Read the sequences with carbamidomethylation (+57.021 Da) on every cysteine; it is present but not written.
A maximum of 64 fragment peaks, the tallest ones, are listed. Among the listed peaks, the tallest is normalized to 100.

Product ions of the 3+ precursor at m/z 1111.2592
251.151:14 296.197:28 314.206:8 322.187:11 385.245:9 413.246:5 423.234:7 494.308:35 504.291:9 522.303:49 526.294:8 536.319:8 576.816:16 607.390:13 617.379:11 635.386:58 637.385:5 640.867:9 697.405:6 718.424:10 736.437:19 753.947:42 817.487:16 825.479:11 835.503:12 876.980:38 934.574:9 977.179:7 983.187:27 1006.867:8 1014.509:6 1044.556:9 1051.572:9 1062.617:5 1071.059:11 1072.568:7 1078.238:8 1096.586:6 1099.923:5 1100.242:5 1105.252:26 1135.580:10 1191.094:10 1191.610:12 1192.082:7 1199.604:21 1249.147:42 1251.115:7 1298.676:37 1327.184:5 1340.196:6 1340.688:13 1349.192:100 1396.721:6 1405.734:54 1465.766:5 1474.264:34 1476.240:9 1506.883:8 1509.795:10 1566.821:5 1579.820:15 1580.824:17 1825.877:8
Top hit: VTLAHLTVVQELCDMDLLKTPEHFPIRR
Est. probability: 0.99
PTMs: only the fixed ones
Chemical formula: C148H243N41O42S2
Calculated mass: 3330.7581 Da
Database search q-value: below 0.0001
From protein: Vitellogenin (NEMVEDRAFT_v1g205229, A7S177)
Observed mass: 3330.756 Da
Order not shown by the fragments: C13-D14, M15-D16, P21-E22, H23-R28
Peak assignments:
251.151 internal-HL
296.197 b3-H2O
314.206 b3
322.187 internal-LAH
385.245 b4
413.246 y6++
423.234 internal-TLAH
494.308 a5
504.291 b5-H2O
522.303 b5
526.294 y8++
576.816 y9++
607.390 a6
617.379 b6-H2O
635.386 b6
640.867 y10++
697.405 y11++
718.424 b7-H2O
736.437 b7
753.947 y12++
817.487 b8-H2O
825.479 y6
835.503 b8
876.980 y14++
934.574 b9
1014.509 y16++
1044.556 y26+++
1051.572 y8
1062.617 b10
1071.059 y17++
1078.238 y27+++
1105.252 precursor-H2O+++
1135.580 y18++
1191.094 y19-NH3++
1199.604 y19++
1249.147 y20++
1298.676 y21++
1340.196 y22-H2O++
1340.688 y22-NH3++
1349.192 y22++
1396.721 y23-H2O++
1405.734 y23++
1465.766 y24-NH3++
1474.264 y24++
1506.883 y12
1509.795 y25++
1579.820 b14
1580.824 b14 isotope
1825.877 b16

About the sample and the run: The sample was sourced from Nematostella vectensis. The proteins had been digested by trypsin. Recorded with HCD fragmentation (instrument: Q Exactive).